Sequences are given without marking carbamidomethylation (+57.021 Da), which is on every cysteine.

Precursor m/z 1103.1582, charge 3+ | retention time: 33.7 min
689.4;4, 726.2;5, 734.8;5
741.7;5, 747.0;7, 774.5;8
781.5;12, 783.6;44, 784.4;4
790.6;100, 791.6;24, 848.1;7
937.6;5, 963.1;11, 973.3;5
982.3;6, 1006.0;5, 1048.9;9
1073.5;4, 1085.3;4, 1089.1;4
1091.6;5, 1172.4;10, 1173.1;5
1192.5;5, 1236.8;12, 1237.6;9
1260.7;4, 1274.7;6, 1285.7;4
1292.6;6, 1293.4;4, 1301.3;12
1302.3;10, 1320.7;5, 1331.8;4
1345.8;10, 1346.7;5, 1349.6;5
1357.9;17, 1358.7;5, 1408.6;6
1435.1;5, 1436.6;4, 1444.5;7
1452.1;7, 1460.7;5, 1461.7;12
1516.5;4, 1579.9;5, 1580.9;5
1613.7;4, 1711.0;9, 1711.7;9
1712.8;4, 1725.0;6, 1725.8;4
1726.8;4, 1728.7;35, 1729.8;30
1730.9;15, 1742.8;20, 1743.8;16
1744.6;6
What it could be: not identified

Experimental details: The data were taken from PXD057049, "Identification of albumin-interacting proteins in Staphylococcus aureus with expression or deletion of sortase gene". The specimen is from Staphylococcus aureus. Conditions of this sample: genotype: srtA deletion; treatment: albumin bait; extract: albumin pull-down. The digest was prepared with trypsin. Note that the data were acquired on LTQ Orbitrap Elite with CID fragmentation. Low-resolution MS/MS; allow 0.5 m/z on fragment masses.